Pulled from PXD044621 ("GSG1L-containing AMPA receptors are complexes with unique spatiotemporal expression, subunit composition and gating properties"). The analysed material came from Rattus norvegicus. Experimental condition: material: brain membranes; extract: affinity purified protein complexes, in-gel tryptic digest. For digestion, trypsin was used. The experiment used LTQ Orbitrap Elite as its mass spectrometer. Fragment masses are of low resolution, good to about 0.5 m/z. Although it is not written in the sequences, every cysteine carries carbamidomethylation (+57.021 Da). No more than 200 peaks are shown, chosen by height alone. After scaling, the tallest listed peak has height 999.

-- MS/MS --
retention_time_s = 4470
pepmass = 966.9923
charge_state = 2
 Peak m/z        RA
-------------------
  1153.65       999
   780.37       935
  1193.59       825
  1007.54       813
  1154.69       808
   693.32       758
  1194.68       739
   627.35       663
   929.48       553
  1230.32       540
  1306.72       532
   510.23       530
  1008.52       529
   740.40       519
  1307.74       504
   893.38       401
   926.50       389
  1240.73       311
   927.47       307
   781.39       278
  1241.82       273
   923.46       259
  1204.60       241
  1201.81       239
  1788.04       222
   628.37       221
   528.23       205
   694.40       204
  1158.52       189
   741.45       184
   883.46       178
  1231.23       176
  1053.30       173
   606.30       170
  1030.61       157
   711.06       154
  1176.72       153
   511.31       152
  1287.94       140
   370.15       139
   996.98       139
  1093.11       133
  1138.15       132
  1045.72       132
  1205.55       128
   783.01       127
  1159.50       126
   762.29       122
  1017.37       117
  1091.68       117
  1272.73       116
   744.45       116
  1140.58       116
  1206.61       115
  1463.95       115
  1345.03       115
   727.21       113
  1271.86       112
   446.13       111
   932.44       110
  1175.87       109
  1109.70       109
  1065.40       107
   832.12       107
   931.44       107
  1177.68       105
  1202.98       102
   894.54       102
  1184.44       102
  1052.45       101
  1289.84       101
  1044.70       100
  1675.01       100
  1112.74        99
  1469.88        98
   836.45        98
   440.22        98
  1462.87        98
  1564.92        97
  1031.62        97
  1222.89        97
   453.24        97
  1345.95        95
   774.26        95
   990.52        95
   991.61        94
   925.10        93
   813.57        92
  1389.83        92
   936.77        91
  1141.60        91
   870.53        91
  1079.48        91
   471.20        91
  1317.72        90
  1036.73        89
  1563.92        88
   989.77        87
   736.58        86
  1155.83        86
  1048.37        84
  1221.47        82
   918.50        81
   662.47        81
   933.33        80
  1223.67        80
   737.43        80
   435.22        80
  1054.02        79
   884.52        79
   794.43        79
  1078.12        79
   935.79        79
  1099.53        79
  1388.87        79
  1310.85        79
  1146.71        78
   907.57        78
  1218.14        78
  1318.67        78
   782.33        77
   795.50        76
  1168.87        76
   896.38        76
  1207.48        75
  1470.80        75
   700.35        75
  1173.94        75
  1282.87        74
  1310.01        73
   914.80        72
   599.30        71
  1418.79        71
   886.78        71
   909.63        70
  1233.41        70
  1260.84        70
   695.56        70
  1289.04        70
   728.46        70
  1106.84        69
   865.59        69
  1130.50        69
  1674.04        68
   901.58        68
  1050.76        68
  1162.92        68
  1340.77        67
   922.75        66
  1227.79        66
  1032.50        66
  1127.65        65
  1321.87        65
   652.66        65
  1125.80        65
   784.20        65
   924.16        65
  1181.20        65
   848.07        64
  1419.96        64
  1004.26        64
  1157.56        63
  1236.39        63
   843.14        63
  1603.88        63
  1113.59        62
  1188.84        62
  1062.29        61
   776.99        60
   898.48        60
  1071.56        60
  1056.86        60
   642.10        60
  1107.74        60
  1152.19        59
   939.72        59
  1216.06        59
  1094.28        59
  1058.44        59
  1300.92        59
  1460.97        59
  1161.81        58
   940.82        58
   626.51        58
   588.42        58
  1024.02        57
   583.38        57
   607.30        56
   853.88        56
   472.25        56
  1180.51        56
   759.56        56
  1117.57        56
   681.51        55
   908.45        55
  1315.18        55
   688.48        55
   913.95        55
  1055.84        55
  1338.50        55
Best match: [Formyl]-ELVTGVLWNLSSCDALK
Estimated confidence: 90%
PTMs: formylation on the N-terminus; Chemical formula: C85H137N21O28S; Cleavages seen: 11 of 16; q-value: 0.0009; Neutral mass: 1931.970 Da
Ions assigned: 606.30: y5, 693.32: y6 +S, 780.37: y7 +S, 893.38: y8 +L, 1007.54: y9 +N, 1193.59: y10 +W, 1306.72: y11 +L, 1462.87: y13 +GV, 1563.92: y14 +T, 832.12: y15++ +V, 370.15: b3 +[Formyl]-ELV, 471.20: b4 +T, 528.23: b5 +G, 627.35: b6 +V, 740.40: b7 +L, 926.50: b8 +W, 1153.65: b10 +NL, 1240.73: b11 +S, 990.52: y9-NH3, 453.24: b4-H2O, 510.23: b5-H2O, 599.30: a6, 898.48: a8, 511.31: b5-H2O isotope, 607.30: y5 isotope, 628.37: b6 isotope, 694.40: y6 isotope, 741.45: b7 isotope, 781.39: y7 isotope, 894.54: y8 isotope, 1008.52: y9 isotope, 1154.69: b10 isotope, 1194.68: y10 isotope, 1241.82: b11 isotope, 1307.74: y11 isotope, 1564.92: y14 isotope